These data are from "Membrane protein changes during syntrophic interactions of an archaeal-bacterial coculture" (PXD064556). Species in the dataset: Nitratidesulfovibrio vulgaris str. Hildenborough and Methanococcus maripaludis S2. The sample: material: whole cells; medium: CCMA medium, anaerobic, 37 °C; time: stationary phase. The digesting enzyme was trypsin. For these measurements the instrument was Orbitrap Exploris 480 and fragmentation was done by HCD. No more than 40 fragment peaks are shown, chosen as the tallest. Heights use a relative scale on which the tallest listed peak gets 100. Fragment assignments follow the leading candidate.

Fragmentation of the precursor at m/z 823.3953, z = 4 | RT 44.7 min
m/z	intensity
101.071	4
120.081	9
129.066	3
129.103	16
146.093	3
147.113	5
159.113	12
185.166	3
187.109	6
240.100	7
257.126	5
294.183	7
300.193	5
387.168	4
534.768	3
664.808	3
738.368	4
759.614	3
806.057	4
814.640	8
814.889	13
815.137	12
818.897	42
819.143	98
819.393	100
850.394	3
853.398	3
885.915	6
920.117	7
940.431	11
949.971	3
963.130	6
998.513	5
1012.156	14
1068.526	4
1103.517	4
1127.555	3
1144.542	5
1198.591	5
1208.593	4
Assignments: 147.113 y1, 294.183 y2, 738.368 y6, 853.398 y7, 940.431 y8, 1068.526 y9, 534.768 y9++, 664.808 y11++, 850.394 y14++, 885.915 y15++, 949.971 y16++, 806.057 y20+++, 920.117 y23+++, 963.130 y24+++, 1012.156 y25+++, 257.126 b2, 129.103 y1-H2O, 240.100 b2-NH3, 387.168 b3-NH3, 1103.517 b18-NH3++, 101.071 a1, 818.897 parent-H2O++++, 819.143 parent-NH3++++, 120.081 immonium F, 819.393 parent-NH3++++ isotope
Interpretation: QQFETQLKEMEKAIEEMEKSDSEEVFK (0.99)
Molecular formula: C141H224N34O52S2; Theoretical neutral mass: 3289.5370 Da; Precursor mass error: +4.6 ppm; Backbone bonds with an ion: 14 of 26; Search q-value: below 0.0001; Organism: Methanococcus maripaludis; Stretches of unproven order: T5-L7, K8-E11, I14-E16, M17-E18, S22-V25
Probably co-isolated: SVIVPLDHGVSVGPIDGLVDMRDTVNQVAEGGADAVLMHK/5 at m/z 823.03, with 187.109 b2, 300.193 b3, 998.513 y10, 1127.555 y11, 1198.591 y12